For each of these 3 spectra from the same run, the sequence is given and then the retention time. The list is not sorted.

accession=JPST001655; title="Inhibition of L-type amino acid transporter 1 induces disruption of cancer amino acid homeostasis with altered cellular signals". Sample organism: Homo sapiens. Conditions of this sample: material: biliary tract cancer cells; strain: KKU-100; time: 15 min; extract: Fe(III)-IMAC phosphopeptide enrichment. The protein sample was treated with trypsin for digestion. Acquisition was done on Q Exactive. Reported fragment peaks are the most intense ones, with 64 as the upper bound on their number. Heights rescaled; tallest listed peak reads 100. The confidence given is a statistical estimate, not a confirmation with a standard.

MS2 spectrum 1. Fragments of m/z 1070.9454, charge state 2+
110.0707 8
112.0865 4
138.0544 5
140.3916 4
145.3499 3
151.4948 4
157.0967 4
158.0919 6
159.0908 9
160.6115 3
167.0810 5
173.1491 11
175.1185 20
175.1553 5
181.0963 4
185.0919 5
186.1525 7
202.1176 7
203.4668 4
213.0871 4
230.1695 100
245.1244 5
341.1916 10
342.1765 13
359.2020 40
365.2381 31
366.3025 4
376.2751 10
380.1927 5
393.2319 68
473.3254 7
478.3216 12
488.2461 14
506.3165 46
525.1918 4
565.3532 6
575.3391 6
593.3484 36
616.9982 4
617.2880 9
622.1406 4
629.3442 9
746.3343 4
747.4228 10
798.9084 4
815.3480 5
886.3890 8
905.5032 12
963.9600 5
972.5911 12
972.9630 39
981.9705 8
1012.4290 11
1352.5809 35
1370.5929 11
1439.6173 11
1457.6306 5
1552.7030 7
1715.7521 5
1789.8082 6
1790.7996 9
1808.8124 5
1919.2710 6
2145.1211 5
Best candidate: (tmt)-YLSPGWGS(ph)AS(ph)EEEPSR, 0.98
Annotation:
mz,ion
175.1185,y1+
359.2020,y3+
488.2461,y4+
617.2880,y5+
746.3343,y6+
393.2319,b1+
506.3165,b2+
593.3484,b3+
747.4228,b5+
158.0919,y1-NH3+
245.1244,y2-NH3+
341.1916,y3-H2O+
342.1765,y3-NH3+
815.3480,y7-H3PO4+
886.3890,y8-H3PO4+
575.3391,b3-H2O+
365.2381,a1+
478.3216,a2+
565.3532,a3+
157.0967,int SP-CO
167.0810,int SP-H2O
185.0919,int SP
112.0865,imm(R-NH3)
159.0908,imm(W)
230.1695,intact tag
Eluted at 76.3 min

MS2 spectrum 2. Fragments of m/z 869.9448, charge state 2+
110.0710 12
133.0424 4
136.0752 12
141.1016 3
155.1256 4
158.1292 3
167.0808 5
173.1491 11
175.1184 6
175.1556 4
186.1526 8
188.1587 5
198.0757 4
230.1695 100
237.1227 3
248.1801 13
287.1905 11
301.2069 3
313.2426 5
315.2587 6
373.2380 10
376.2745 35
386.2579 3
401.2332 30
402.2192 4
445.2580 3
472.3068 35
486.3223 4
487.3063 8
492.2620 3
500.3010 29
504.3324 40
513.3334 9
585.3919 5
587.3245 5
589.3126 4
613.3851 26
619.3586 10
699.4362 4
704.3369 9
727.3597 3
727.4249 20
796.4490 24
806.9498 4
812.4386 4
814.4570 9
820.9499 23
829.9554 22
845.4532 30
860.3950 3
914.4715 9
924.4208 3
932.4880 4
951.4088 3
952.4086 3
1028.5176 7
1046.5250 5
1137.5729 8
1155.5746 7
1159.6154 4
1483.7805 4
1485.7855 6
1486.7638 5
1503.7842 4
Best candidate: (tmt)-GNVLNS(ph)PEDQK(tmt), 0.99
Annotation:
mz,ion
376.2745,y1+
504.3324,y2+
619.3586,y3+
845.4532,y5+
287.1905,b1+
401.2332,b2+
500.3010,b3+
613.3851,b4+
727.4249,b5+
486.3223,y2-H2O+
487.3063,y2-NH3+
914.4715,y6-H3PO4+
1028.5176,y7-H3PO4+
796.4490,b6-H3PO4+
1137.5729,b9-H3PO4+
373.2380,a2+
472.3068,a3+
585.3919,a4+
699.4362,a5+
820.9499,prec-H3PO4++
230.1695,intact tag
Eluted at 55.7 min

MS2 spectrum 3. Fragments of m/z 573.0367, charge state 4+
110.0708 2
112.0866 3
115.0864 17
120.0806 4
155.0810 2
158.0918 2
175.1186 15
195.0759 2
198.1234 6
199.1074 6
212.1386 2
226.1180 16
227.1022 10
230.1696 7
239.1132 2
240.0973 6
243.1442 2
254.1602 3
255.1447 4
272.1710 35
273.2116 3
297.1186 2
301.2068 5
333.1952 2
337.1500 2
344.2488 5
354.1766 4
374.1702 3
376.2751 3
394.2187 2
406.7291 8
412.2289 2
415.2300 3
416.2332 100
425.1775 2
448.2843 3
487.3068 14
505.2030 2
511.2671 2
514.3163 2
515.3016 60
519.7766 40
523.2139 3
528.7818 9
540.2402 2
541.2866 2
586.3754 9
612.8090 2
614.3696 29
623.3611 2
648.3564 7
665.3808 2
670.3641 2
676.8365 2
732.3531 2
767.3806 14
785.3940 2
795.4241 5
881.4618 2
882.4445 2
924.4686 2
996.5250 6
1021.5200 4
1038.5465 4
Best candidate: (tmt)-ADVVPQQADPEFPRAS(ph)PR, 0.99
Annotation:
mz,ion
175.1186,y1+
272.1710,y2+
301.2068,b1+
416.2332,b2+
515.3016,b3+
614.3696,b4+
158.0918,y1-NH3+
254.1602,y2-H2O+
255.1447,y2-NH3+
412.2289,y4-H3PO4+
665.3808,y6-H3PO4+
333.1952,y6-H3PO4++
406.7291,y7-H3PO4++
1038.5465,y9-H3PO4+
519.7766,y9-H3PO4++
612.8090,y11-H3PO4++
676.8365,y12-H3PO4++
881.4618,b14-H2O++
273.2116,a1+
487.3068,a3+
586.3754,a4+
198.1234,int PQ-CO
199.1074,int PE-CO
226.1180,int PQ
227.1022,int PE
354.1766,int PQQ
374.1702,int PEF
540.2402,int PQQAD
112.0866,imm(R-NH3)
120.0806,imm(F)
230.1696,intact tag
Eluted at 64.4 min